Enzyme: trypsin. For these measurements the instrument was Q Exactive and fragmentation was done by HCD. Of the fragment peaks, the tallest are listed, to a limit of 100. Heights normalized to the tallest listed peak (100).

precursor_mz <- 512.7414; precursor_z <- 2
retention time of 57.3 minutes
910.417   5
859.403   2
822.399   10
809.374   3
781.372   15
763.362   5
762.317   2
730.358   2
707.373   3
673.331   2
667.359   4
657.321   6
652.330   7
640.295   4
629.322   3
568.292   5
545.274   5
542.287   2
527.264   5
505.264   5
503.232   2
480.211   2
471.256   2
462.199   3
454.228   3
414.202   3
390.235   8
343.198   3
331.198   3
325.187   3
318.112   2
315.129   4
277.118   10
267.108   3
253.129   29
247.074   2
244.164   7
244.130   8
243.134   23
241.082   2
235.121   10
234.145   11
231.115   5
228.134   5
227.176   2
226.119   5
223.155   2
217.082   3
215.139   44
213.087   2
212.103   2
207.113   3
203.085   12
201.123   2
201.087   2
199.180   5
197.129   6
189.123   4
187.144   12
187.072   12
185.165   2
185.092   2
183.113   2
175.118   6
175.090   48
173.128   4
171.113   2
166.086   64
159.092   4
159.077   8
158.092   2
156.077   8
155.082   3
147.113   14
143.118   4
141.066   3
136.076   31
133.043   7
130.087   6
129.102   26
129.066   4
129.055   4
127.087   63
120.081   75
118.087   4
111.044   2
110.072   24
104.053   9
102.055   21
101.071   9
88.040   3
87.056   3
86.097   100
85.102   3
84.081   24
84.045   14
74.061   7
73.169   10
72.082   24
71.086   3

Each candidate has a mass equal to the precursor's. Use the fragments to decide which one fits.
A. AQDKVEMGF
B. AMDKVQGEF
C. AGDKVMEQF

Candidate B.

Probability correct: 98%
Peaks accounted for: [(72.08, "imm(V)"), (84.05, "imm(E-H2O)"), (84.08, "imm(K-NH3)"), (88.04, "imm(D)"), (101.07, "imm(Q)"), (102.06, "imm(E)"), (104.05, "imm(M)"), (120.08, "imm(F)"), (166.09, "y1"), (175.09, "a2"), (203.09, "b2"), (277.12, "y2-H2O"), (315.13, "int. QGE"), (318.11, "b3"), (343.20, "int. DKV"), (414.20, "int. VQGE"), (462.20, "y4-H2O"), (471.26, "int. DKVQ"), (480.21, "y4"), (527.26, "b5-H2O"), (545.27, "b5"), (673.33, "b6"), (707.37, "y6"), (730.36, "b7"), (822.40, "y7"), (859.40, "b8")]